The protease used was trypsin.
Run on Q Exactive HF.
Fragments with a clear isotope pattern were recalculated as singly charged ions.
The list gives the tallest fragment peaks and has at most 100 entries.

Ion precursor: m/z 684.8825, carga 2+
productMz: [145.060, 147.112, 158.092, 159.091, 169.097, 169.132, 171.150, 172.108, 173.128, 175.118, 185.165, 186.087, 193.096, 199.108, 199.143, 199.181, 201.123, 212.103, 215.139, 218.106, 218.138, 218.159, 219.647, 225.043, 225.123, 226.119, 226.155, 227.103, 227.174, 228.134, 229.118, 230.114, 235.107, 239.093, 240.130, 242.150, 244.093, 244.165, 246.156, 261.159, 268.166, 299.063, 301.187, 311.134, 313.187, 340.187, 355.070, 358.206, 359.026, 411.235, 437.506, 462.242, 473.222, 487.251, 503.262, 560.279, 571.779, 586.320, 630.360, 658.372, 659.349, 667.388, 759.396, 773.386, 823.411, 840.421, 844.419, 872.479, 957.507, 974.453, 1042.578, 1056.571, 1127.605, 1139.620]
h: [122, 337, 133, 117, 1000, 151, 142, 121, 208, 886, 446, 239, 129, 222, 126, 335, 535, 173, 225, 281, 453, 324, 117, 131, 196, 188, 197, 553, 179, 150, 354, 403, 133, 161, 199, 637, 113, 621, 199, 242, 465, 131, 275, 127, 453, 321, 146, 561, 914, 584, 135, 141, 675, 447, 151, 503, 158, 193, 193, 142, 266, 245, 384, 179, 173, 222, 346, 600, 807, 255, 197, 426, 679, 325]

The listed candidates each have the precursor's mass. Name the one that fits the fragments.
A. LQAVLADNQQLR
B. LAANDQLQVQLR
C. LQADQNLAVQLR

Answer: A
A count of matched b and y ions gives 9 for A, 1 for B and 5 for C.

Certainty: 0.99
Peaks accounted for:
175.12 → y1
658.37 → y5
773.39 → y6
844.42 → y7
957.51 → y8
1056.57 → y9
1127.61 → y10
242.15 → b2
313.19 → b3
158.09 → y1-NH3
225.12 → b2-NH3